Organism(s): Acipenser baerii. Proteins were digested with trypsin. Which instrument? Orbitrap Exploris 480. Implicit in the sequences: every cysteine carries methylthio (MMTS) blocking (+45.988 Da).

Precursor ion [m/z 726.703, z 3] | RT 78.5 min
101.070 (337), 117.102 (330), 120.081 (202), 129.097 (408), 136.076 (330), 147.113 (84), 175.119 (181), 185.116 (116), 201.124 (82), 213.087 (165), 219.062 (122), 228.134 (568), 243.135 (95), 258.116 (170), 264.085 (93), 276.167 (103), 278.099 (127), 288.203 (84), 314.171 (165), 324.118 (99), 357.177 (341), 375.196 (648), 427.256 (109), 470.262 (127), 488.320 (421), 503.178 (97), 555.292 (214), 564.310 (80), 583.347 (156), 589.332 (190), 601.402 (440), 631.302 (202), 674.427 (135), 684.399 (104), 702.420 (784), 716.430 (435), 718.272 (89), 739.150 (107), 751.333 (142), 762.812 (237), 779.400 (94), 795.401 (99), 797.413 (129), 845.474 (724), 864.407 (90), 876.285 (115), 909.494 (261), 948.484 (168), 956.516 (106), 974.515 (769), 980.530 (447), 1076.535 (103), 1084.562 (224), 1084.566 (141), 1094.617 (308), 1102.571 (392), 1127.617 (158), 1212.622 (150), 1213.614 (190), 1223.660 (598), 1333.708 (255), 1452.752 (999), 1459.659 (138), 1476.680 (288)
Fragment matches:
175.12 → y1 +R
288.20 → y2 +L
488.32 → y4 +LS
601.40 → y5 +L
716.43 → y6 +D
845.47 → y7 +E
974.52 → y8 +E
1102.57 → y9 +Q
1476.68 → y12 +PCQ
276.17 → b2 +FK
589.33 → b5 +LEA
702.42 → b6 +L
1076.54 → b9 +PCQ
956.52 → y8-H2O
1084.56 → y9-H2O
1212.62 → y10-H2O
1213.61 → y10-NH3
1459.66 → y12-NH3
674.43 → a6
314.17 → int LEA
427.26 → int LEAL
101.07 → imm. Q
120.08 → imm. F
Likeliest peptide: FKLEALPCQQEEDLLSLR - 0.99
PTMs: only the fixed ones
Elemental formula: C95H156N24O30S2
Share of listed intensity explained: 42%
Cleavages seen: 11 of 17
Specificity: one end was not made by the enzyme
Order taken from the database: F1-K2, L3-A5, P7-Q9, L15-S16